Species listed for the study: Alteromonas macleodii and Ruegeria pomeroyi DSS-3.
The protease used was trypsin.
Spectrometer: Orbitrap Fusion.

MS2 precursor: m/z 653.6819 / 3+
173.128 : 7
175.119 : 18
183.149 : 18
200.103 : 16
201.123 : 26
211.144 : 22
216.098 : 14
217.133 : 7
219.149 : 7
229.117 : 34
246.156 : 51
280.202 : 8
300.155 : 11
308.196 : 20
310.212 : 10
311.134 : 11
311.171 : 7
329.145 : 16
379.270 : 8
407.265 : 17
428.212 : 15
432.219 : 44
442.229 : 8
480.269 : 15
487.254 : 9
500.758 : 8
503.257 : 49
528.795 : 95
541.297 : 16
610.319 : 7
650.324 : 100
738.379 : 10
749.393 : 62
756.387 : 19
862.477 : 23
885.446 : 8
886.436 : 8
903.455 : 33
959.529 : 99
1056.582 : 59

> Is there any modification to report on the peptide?
Modifications to report: none.

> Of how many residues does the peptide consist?
Its length is 18 residues.

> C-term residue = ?
Residue: arginine (R).

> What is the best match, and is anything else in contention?
VEAQLSQFPPLVFAGEAR
Posterior probability: 0.99

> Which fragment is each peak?
175.119: y1; 246.156: y2; 432.219: y4; 503.257: y5; 650.324: y6; 749.393: y7; 862.477: y8; 959.529: y9; 480.269: y9^2+; 1056.582: y10; 528.795: y10^2+; 229.117: b2; 300.155: b3; 428.212: b4; 541.297: b5; 756.387: b7; 903.455: b8; 610.319: b6-H2O; 738.379: b7-H2O; 885.446: b8-H2O; 886.436: b8-NH3; 201.123: a2; 183.149: int(PL-CO); 200.103: int(AQ); 211.144: int(PL); 216.098: int(SQ); 308.196: int(PPL); 310.212: int(PLV); 311.134: int(EAQ-H2O); 329.145: int(EAQ); 407.265: int(PPLV); 442.229: int(EAQL)

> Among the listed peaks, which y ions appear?
y1, y2, y4, y5, y6, y7, y8, y9 and y10.

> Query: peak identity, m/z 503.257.
At m/z 503.257: y5, corresponding to the last 5 residues (AGEAR), charge 1+.

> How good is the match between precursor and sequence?
Theory gives m/z 653.6827; the error is then -1.2 ppm.

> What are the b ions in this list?
b2, b3, b4, b5, b7 and b8.